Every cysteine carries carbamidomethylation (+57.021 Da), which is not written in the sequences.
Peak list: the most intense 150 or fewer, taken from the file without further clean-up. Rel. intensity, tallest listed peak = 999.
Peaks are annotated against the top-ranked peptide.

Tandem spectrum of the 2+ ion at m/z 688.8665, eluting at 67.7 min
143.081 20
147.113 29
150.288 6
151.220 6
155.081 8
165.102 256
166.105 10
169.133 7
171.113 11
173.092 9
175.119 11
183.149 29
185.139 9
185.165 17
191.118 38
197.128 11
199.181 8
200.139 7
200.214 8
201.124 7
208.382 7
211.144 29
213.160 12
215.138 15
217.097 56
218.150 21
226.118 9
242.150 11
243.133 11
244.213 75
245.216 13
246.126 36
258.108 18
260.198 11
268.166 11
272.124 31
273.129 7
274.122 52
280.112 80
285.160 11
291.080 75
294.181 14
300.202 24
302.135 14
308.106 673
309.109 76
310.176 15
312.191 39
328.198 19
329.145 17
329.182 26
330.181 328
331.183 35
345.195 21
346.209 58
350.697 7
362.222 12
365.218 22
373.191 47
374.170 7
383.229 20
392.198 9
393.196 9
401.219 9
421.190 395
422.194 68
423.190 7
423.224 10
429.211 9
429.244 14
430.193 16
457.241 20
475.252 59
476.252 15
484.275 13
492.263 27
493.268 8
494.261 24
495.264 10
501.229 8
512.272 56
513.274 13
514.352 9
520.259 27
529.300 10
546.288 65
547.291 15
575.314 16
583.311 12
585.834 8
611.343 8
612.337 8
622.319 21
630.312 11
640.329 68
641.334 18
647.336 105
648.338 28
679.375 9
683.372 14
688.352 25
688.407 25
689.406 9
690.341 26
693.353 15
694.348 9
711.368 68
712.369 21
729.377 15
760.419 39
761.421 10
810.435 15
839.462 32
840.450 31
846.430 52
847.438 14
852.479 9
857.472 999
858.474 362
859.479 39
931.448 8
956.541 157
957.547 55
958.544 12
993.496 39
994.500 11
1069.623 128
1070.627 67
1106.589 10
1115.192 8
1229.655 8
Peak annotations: 147.11 y1; 155.08 internal TA-H2O; 169.13 internal VP-CO; 173.09 internal TA; 183.15 internal PL-CO; 185.17 internal LV-CO; 197.13 internal VP; 200.14 y2-H2O; 201.12 y2-NH3; 211.14 internal PL; 213.16 internal LV; 215.14 internal LT; 218.15 y2; 246.13 internal CL-CO; 258.11 internal EQ; 274.12 internal CL; 280.11 a2; 294.18 internal PLT-H2O; 302.14 internal TAE; 308.11 b2; 309.11 b2 iso1; 312.19 internal PLT; 328.20 y3-H2O; 329.15 internal AEQ; 329.18 y3-NH3; 346.21 y3; 373.19 internal CLV; 383.23 internal PLTA; 393.20 a3; 421.19 b3; 422.19 b3 iso1; 429.24 y8 2+; 430.19 internal TAEQ; 457.24 y4-H2O; 475.25 y4; 476.25 y4 iso1; 492.26 a4; 493.27 a4 iso1; 512.27 internal PLTAE; 513.27 internal PLTAE iso1; 520.26 b4; 546.29 y5; 547.29 y5 iso1; 630.31 y6-NH3; 640.33 internal PLTAEQ; 641.33 internal PLTAEQ iso1; 647.34 y6; 648.34 y6 iso1; 760.42 y7; 761.42 y7 iso1; 839.46 y8-H2O; 840.45 y8-NH3; 857.47 y8; 858.47 y8 iso1; 859.48 y8 iso2; 956.54 y9; 957.55 y9 iso1; 958.54 y9 iso2; 1069.62 y10; 1070.63 y10 iso1; 1229.66 y11
Interpretation: FCLVPLTAEQAK (0.99)
PTMs: only the fixed ones | Calculated mass: 1375.7170 Da | Precursor error: +1.1 ppm | Share of listed intensity explained: 71% | Backbone bonds with an ion: 11 of 11 | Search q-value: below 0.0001 | Stretches of unproven order: none
Probably mixed in: AAELFGVDAESLR [z=2] - 143.08 b2; 175.12 y1; 272.12 b3; 575.31 y5; 690.34 y6; 846.43 y8; 993.50 y9; 1106.59 y10

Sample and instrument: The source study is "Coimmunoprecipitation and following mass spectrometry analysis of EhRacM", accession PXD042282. The origin of the sample is Entamoeba histolytica HM-1:IMSS. The sample: strain: HM-1:IMSS; material: trophozoites; genotype: empty vector (pEhEx-HA mock); treatment: DSP crosslinking; medium: BIS medium; extract: anti-HA co-immunoprecipitation eluate. Proteins were proteolysed with trypsin. The mass spectrometer was Orbitrap Fusion Lumos.